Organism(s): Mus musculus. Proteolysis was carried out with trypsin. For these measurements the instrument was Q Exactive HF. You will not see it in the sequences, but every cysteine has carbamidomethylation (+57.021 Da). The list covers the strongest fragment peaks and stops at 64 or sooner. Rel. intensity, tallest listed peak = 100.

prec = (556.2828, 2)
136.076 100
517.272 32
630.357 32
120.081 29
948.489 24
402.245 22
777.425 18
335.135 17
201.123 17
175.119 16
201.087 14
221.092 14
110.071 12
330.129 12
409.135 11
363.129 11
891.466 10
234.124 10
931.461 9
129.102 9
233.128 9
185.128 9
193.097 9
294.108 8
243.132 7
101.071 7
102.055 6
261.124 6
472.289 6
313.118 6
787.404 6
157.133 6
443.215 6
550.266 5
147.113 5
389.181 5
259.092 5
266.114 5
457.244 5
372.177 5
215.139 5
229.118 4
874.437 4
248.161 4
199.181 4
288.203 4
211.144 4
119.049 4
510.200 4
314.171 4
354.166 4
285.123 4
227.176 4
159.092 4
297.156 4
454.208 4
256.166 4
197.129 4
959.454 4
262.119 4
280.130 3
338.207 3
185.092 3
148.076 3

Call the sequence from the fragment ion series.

In neutral form, the 2+ precursor at m/z 556.2828 has a mass of 1110.551 Da.

y-ion series, C-terminus onward, starting at 19.018 (water plus a proton):
y1 175.119: +156.101 = R
y2 288.203: +113.084 = L/I
y3 402.245: +114.042 = N
y4 517.272: +115.027 = D
y5 630.357: +113.085 = L/I
y6 777.425: +147.068 = F
y7 891.466: +114.041 = N
y8 948.489: +57.023 = G
Interval from the last y ion to the full peptide (MH+): 163.07 = Y

In the b series, reading runs from the N-terminus and begins at a proton (1.007):
b2 221.092: +220.085 = a gap consistent with G + Y
b3 335.135: +114.043 = N

Match = YGNFIDNLR, mass (calc.) = 1110.546 Da. Caveat: nothing in these steps tells L from I.

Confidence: 0.99
Fragment ions:
- 136.076: imm Y
- 517.272: y4
- 630.357: y5
- 120.081: imm F
- 948.489: y8
- 402.245: y3
- 777.425: y6
- 335.135: b3
- 201.123: int ID-CO
- 175.119: y1
- 221.092: b2
- 891.466: y7
- 234.124: int NF-CO
- 931.461: y8-NH3
- 193.097: a2
- 229.118: int ID
- 874.437: y7-NH3
- 288.203: y2
- 262.119: int NF